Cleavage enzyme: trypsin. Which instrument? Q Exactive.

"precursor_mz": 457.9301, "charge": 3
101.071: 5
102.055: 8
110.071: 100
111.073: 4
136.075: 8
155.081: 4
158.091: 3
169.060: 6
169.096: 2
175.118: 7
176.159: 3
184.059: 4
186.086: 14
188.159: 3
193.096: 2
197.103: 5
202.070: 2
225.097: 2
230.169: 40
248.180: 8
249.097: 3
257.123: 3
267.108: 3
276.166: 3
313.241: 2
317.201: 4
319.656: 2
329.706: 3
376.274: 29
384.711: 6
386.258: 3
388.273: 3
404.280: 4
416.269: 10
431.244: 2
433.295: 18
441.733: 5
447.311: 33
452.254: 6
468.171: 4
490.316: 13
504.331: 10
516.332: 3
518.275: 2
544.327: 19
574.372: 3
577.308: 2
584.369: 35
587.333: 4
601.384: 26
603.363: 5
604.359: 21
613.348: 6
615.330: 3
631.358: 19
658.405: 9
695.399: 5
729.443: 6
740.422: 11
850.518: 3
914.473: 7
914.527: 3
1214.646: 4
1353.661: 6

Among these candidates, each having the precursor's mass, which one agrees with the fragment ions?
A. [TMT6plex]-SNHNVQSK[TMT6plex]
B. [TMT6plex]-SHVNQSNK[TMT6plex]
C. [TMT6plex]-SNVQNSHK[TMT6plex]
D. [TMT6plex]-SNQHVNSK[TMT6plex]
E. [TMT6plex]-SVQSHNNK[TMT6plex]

[TMT6plex]-SVQSHNNK[TMT6plex], candidate E. Ion types: b and y; matched: 3 for A, 4 for B, 3 for C, 3 for D and 9 for E.

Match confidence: high
Peak labels:
mz,ion
376.274,y1 +K[TMT6plex]
490.316,y2 +N
604.359,y3 +N
317.201,b1 +[TMT6plex]-S
416.269,b2 +V
544.327,b3 +Q
631.358,b4 +S
384.711,b5^2 +H
441.733,b6^2 +N
587.333,y3-NH3
613.348,b4-H2O
388.273,a2
516.332,a3
603.363,a4
452.254,precursor-NH3^3
197.103,internal-SH-CO
225.097,internal-SH
101.071,imm(Q)
110.071,imm(H)
230.169,whole tag
111.073,imm(H) 13C